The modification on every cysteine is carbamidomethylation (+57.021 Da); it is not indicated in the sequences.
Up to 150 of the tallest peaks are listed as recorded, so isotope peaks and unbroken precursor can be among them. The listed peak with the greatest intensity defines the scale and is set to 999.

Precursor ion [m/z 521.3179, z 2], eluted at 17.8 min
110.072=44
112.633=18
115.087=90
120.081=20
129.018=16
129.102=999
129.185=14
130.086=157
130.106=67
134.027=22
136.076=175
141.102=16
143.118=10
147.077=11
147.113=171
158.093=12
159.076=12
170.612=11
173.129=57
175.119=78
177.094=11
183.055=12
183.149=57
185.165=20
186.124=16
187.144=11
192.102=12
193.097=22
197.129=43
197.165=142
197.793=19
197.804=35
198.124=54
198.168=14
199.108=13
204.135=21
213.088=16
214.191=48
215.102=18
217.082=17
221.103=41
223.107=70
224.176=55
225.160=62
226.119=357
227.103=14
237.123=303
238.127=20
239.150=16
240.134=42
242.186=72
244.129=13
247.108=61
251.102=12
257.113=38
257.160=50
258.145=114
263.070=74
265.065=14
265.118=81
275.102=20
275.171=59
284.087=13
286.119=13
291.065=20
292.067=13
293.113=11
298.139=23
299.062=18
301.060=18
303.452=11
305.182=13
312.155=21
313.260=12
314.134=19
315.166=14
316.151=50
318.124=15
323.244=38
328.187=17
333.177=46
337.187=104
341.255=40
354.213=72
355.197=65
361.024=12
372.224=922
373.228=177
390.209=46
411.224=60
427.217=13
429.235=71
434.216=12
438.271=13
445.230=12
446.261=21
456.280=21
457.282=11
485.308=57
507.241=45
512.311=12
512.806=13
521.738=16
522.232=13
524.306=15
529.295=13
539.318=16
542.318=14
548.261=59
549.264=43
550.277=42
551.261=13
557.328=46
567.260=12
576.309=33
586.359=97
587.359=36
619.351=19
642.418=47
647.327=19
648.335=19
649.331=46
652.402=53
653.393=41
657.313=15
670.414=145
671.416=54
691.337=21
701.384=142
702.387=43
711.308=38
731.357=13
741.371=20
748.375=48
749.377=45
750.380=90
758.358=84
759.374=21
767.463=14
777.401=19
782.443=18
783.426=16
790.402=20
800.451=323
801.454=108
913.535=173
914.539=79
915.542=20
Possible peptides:
1) KLVDTLPQK (99%)
Calculated mass: 1040.6230 Da | Mass error: -1.7 ppm | Backbone bonds with an ion: 8 of 8 | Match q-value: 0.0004 | Measured neutral mass: 1040.621 Da | Order not fixed by the main ion series: none
Fragment ions: 147.113 -> y1 +K; 275.171 -> y2 +Q; 372.224 -> y3 +P; 485.308 -> y4 +L; 586.359 -> y5 +T; 701.384 -> y6 +D; 800.451 -> y7 +V; 913.535 -> y8 +L; 242.186 -> b2 +KL; 341.255 -> b3 +V; 456.280 -> b4 +D; 557.328 -> b5 +T; 670.414 -> b6 +L; 767.463 -> b7 +P; 129.102 -> y1-H2O; 130.086 -> y1-NH3; 257.160 -> y2-H2O; 258.145 -> y2-NH3; 354.213 -> y3-H2O; 355.197 -> y3-NH3; 782.443 -> y7-H2O; 783.426 -> y7-NH3; 224.176 -> b2-H2O; 225.160 -> b2-NH3; 323.244 -> b3-H2O; 438.271 -> b4-H2O; 539.318 -> b5-H2O; 652.402 -> b6-H2O; 653.393 -> b6-NH3; 214.191 -> a2; 313.260 -> a3; 642.418 -> a6; 512.311 -> p-H2O^2; 512.806 -> p-NH3^2; 298.139 -> internal-VDT-H2O; 316.151 -> internal-VDT; 328.187 -> internal-LVD; 427.217 -> internal-DTLP; 429.235 -> internal-LVDT; 130.106 -> y1-H2O 13C; 373.228 -> y3 13C; 457.282 -> b4 13C; 587.359 -> y5 13C; 671.416 -> b6 13C; 702.387 -> y6 13C; 801.454 -> y7 13C; 914.539 -> y8 13C; 915.542 -> y8 13C2

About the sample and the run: Organism: Homo sapiens. Conditions of this sample: material: sputum. Protease used: trypsin. MS/MS acquired on Q Exactive HF.